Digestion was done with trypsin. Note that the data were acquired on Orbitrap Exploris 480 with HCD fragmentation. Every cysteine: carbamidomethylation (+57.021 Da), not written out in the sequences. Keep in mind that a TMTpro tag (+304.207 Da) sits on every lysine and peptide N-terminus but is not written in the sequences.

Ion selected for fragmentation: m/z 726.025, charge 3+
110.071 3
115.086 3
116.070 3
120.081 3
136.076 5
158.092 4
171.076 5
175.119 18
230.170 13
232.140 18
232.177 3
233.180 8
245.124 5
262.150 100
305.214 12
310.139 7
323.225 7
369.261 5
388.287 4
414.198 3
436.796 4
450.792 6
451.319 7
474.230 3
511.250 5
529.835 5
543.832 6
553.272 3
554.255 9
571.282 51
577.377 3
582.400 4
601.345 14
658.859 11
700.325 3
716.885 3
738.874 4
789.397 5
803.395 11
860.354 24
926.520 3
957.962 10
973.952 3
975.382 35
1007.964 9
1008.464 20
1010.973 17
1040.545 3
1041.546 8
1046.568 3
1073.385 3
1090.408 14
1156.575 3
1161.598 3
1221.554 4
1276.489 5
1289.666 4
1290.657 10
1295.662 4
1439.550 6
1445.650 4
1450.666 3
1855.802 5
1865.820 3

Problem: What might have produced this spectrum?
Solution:
  KYWN(+0.98)DCEPPDSR | 99%

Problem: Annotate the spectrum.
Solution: {"136.076": "imm. Y", "158.092": "y1-NH3", "175.119": "y1", "245.124": "y2-NH3", "262.150": "y2", "305.214": "intact tag", "310.139": "int(PPD)", "369.261": "b1^2+", "450.792": "b2^2+", "474.230": "y4", "543.832": "b3^2+", "553.272": "y5-H2O", "554.255": "y5-NH3", "571.282": "y5", "601.345": "b4^2+", "658.859": "b5^2+", "700.325": "y6", "738.874": "b6^2+", "803.395": "b7^2+", "860.354": "y7", "957.962": "b10^2+", "975.382": "y8", "1073.385": "y9-NH3", "1090.408": "y9", "1276.489": "y10", "1439.550": "y11"}